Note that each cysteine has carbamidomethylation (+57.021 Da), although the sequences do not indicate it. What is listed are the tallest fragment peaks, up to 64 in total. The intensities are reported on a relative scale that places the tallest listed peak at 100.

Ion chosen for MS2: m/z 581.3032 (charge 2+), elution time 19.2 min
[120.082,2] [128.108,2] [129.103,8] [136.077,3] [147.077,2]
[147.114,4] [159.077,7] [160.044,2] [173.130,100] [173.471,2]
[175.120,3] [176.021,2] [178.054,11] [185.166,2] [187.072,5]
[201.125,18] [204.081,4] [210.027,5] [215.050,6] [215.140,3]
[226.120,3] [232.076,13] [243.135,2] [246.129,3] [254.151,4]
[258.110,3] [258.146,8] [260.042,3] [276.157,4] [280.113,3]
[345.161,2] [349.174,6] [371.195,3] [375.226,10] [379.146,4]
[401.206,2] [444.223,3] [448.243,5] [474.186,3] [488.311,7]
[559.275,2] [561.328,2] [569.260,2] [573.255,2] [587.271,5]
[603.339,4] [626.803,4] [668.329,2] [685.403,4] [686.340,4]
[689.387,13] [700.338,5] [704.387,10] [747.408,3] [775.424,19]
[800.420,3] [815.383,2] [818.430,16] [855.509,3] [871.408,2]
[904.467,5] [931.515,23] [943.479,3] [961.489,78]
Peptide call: SIGEATDIVEK (99%)
Mods: none
Molecular formula: C49H84N12O20
Precursor mass error: -0.5 ppm
Explained intensity: 61%
Backbone bonds with an ion: 9 of 10
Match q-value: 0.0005
Source protein: Histidine--tRNA ligase (hisS, Q1PXT4)
Species: Kuenenia stuttgartiensis
Measured neutral mass: 1160.592 Da
Order not fixed by the main ion series: S1-I2
Fragment ions: {"y1-H2O+": 129.103, "y1+": 147.114, "int(GE-CO)": 159.077, "a2+": 173.130, "int(GE)": 187.072, "b2+": 201.125, "int(GEA)": 258.110, "b3+": 258.146, "y2+": 276.157, "int(IGEA)": 371.195, "y3+": 375.226, "int(ATDI)": 401.206, "y8-NH3++": 444.223, "y4+": 488.311, "b6+": 559.275, "y5+": 603.339, "y6+": 704.387, "y7+": 775.424, "y8+": 904.467, "y9-H2O+": 943.479, "y9+": 961.489}
Likely also present: ACLEGAIVSDK [z=2] - b2+ 232.076, b3+ 345.161, y3+ 349.174, y4+ 448.243, y5+ 561.328, y7+ 689.387, y8+ 818.430, y9+ 931.515

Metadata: Sample origin: Candidatus Kuenenia stuttgartensis. Sample details: run type: fraction series; strain: CSTR1; material: cell extract; extract: size exclusion fraction F17 (0.5 mL); fraction: F17. Enzyme used for proteolysis: trypsin. The fragmentation method was HCD, and the measurements were made on Orbitrap Fusion.